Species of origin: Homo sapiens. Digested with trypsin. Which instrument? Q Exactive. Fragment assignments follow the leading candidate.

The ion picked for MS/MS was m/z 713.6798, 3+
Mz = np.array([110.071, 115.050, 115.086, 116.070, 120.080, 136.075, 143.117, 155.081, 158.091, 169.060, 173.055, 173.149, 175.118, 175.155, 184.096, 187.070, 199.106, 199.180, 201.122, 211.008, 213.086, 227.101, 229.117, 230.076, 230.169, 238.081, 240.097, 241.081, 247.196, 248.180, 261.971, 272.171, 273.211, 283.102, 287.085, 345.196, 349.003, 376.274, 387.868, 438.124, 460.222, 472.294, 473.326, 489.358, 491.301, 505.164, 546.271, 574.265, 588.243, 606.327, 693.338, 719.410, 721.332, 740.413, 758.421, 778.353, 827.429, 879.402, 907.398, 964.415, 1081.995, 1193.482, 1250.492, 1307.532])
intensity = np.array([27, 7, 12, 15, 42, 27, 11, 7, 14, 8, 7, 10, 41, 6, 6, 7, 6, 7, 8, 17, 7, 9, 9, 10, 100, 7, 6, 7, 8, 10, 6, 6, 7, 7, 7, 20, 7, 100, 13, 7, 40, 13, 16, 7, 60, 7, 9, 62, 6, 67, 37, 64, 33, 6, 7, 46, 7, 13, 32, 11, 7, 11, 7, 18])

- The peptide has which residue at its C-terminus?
  Lysine, i.e. K.

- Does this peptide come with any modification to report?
  Yes, this peptide carries a TMT 6/10/11-plex tag on the N-terminus and a TMT 6/10/11-plex tag on K16.

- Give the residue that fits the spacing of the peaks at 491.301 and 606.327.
  The spacing of 115.026 matches aspartate (D), whose residue mass is 115.027.

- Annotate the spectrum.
  y1 +K(tmt)	376.274
y2 +D	491.301
y3 +D	606.327
y4 +L	719.410
b1 +(tmt)-D	345.196
b2 +D	460.222
b3 +N	574.265
b4 +F	721.332
b5 +G	778.353
b6 +E	907.398
b7 +G	964.415
b9 +ND	1193.482
b11 +GG	1307.532
a3	546.271
a4	693.338
a6	879.402
internal-GG	115.050
internal-GE-H2O	169.060
internal-DG	173.055
internal-GE	187.070
internal-LD-CO	201.122
internal-LD	229.117
internal-DN	230.076
immonium F	120.080
intact tag	230.169

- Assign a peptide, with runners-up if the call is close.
  1. (tmt)-DDNFGEGNDGGILDDK(tmt) (99%)

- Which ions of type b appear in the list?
  b1, b2, b3, b4, b5, b6, b7, b9 and b11.